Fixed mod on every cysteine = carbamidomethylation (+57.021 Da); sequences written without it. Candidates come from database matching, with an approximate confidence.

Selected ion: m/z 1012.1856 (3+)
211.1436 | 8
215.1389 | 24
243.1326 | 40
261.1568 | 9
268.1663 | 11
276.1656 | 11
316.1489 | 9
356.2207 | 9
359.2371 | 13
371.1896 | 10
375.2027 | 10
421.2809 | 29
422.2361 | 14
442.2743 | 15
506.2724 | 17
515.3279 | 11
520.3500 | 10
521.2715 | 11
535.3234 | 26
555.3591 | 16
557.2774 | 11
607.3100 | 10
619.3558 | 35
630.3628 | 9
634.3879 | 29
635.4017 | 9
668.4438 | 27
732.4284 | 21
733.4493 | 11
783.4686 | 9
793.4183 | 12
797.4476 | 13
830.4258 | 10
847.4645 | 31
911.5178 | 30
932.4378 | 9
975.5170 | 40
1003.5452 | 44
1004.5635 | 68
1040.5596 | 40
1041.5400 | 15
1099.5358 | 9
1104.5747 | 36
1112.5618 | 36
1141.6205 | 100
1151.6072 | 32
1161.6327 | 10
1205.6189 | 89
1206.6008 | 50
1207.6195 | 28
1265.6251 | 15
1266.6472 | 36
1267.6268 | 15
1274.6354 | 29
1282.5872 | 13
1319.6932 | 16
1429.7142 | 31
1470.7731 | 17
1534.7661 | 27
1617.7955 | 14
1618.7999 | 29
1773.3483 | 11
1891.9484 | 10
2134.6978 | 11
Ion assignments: internal-SLD at 316.1489, y(3) at 359.2371, internal-PPII at 421.2809, b(4) at 422.2361, y(4)-CH4SO at 442.2743, y(4) at 506.2724, internal-PPIIV at 520.3500, b(5) at 535.3234, y(5)-CH4SO at 555.3591, y(5) at 619.3558, b(6) at 634.3879, y(6)-CH4SO at 668.4438, y(6) at 732.4284, y(7)-CH4SO at 783.4686, b(7) at 797.4476, y(7)-NH3 at 830.4258, y(7) at 847.4645, y(8) at 975.5170, y(9)-CH4SO at 1040.5596, y(9) at 1104.5747, b(10) at 1112.5618, y(10)-CH4SO at 1141.6205, y(10) at 1205.6189, y(13)-CH4SO at 1470.7731, y(13) at 1534.7661
Possible identities:
  NPPIIVYDEATSSLDTITEQDILM[+15.9949]ALR	near certain, 99%
Formula: C132H216N32O47S; Error: +4.4 ppm; Intensity explained: 49%; Backbone bonds with an ion: 14 of 26; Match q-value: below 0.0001; Precursor neutral mass: 3033.535 Da; Order taken from the database: N1-I4, D8-A10, T11-L14, D15-I17, A25-R27

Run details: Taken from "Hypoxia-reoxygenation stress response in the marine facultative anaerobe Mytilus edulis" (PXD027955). The specimen is from Mytilus edulis. The study tests how isolated mitochondria of the blue mussel respond to acute hypoxia-reoxygenation stress (10 min anoxia then 15 min reoxygenation) compared with normoxic controls. Enriched mitochondrial phosphoproteins were analysed by label-free LC-MS/MS in five biological replicates per condition. Experimental condition: material: digestive gland mitochondria; extract: phosphoprotein enrichment; treatment: normoxic control. Enzyme: trypsin. Instrument of acquisition: Q Exactive.